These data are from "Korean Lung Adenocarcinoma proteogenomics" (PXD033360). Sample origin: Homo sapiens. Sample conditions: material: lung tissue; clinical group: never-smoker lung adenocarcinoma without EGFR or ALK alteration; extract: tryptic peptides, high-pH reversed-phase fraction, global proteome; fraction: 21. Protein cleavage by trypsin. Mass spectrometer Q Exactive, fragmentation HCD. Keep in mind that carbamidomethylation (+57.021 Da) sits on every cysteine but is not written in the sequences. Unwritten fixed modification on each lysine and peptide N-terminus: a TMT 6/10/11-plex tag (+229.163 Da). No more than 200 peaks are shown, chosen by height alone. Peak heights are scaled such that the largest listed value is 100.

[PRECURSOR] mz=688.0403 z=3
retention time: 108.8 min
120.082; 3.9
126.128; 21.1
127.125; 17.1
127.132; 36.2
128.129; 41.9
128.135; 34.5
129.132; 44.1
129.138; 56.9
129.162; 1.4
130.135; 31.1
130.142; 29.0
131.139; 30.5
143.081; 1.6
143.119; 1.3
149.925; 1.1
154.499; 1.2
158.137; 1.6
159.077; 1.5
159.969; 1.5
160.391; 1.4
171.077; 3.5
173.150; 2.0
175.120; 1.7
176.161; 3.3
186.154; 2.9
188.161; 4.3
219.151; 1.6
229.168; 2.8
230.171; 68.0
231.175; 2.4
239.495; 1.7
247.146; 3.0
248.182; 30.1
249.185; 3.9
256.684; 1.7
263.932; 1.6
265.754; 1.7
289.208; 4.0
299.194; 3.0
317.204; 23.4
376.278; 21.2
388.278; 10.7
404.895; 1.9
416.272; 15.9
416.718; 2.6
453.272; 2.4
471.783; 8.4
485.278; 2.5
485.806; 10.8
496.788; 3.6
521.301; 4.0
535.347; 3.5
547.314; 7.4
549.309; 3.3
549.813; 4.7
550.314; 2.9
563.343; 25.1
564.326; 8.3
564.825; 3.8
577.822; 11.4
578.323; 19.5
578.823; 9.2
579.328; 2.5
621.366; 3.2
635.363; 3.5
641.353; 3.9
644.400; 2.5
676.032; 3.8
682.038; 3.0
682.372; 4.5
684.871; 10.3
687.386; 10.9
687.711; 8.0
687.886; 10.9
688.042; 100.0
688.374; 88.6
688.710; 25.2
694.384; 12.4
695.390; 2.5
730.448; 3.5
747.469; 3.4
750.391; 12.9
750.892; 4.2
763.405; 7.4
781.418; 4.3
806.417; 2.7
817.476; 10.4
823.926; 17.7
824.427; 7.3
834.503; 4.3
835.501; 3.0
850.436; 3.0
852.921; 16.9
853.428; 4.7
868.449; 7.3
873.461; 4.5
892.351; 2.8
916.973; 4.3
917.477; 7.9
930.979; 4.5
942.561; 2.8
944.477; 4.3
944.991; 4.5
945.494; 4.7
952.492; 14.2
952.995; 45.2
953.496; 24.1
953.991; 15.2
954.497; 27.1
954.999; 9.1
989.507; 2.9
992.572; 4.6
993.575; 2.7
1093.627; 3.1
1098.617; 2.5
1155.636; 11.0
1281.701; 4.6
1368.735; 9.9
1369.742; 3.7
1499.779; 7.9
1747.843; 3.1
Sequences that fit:
  SVFMSSTTSASGTGRK: 0.99
Calculated monoisotopic mass: 2061.0930 Da | Intensity explained: 68% | Cleavages seen: 12 of 15 | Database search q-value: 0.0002 | Protein match: E3 UFM1-protein ligase 1 (UFL1, O94874) | Position in protein: 519-534
Peak labels:
- 688.042: precursor+++
- 688.374: precursor+++ M+1
- 230.171: intact tag
- 129.138: reporter
- 129.132: reporter
- 128.129: reporter
- 127.132: reporter
- 128.135: reporter
- 130.135: reporter
- 131.139: reporter
- 130.142: reporter
- 688.710: precursor+++ M+2
- 563.343: b3
- 317.204: b1
- 376.278: y1
- 126.128: reporter
- 823.926: y14++
- 127.125: reporter
- 416.272: b2
- 750.391: y13++
- 694.384: b4
- 388.278: a2
- 817.476: y6-NH3
- 684.871: y12++
- 1368.735: y12
- 1499.779: y13
- 763.405: b5-H2O
- 547.314: y9++
- 824.427: y14++ M+1
- 868.449: b6
- 992.572: y8
- 1281.701: y11
- 682.372: precursor-NH3+++
- 873.461: y15++
- 834.503: y6
- 781.418: b5
- 750.892: y13++ M+1
- 289.208: a1
- 120.082: imm F
- 641.353: y11++
- 1369.742: y12 M+1
- 496.788: y8++
- 730.448: y5-NH3
- 535.347: a3
- 747.469: y5
- 1093.627: y9
- 247.146: int(VF)
- 682.038: precursor-H2O+++
- 850.436: b6-H2O
- 835.501: y6 M+1
- 993.575: y8 M+1
- 695.390: b4 M+1
- 231.175: intact tag M+1
- 453.272: y7++
- 219.151: int(VF-CO)
- 159.077: int(SA)